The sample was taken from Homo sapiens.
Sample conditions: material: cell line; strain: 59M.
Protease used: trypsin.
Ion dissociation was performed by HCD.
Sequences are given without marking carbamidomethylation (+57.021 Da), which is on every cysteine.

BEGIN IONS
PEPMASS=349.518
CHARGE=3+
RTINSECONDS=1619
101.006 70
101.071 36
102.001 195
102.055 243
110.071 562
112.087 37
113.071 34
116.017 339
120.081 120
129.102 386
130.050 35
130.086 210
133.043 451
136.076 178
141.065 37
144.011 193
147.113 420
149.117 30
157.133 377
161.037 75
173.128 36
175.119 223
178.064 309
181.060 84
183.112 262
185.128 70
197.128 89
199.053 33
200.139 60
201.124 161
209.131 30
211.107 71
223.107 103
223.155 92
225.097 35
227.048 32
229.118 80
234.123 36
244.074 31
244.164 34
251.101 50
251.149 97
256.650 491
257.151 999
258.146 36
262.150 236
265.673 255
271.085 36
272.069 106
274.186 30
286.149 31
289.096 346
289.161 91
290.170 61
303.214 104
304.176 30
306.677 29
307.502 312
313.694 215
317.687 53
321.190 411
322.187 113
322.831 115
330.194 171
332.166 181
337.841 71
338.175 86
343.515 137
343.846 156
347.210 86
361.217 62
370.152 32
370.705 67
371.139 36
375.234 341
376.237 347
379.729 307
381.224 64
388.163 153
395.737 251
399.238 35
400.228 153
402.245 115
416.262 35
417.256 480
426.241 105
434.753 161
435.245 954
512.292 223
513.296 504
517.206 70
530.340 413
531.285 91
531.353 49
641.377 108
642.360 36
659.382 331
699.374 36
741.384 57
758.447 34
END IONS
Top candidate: CQVELNRK, confident, 99%
Molecular formula: C42H75N15O14S
Protein: Large ribosomal subunit protein bL20m (MRPL20, Q9BYC9)
Location: 93-100
Protein's organism: Homo sapiens
Precursor neutral mass: 1045.532 Da
Fragment matches: y7-NH3^2 435.245 | y3 417.256 | a1 133.043 | y1 147.113 | y4 530.340 | y5-H2O^2 321.190 | y1-H2O 129.102 | b2 289.096 | y5 659.382 | y6^2 379.729 | y4^2 265.673 | imm. E 102.055 | y1-NH3 130.086 | y5^2 330.194 | y7-H2O^2 434.753 | precursor-H2O^3 isotope 343.846 | y3-NH3 400.228 | b3 388.163 | precursor-H2O^3 343.515 | y5-H2O 641.377 | b2-NH3 272.069 | y2 303.214 | b4 517.206 | imm. R-NH3 112.087 | b3-NH3 371.139 | y5-NH3 642.360 | b2-H2O 271.085 | imm. Q 101.071 | y6 758.447 | b3-H2O 370.152 | y3^2 209.131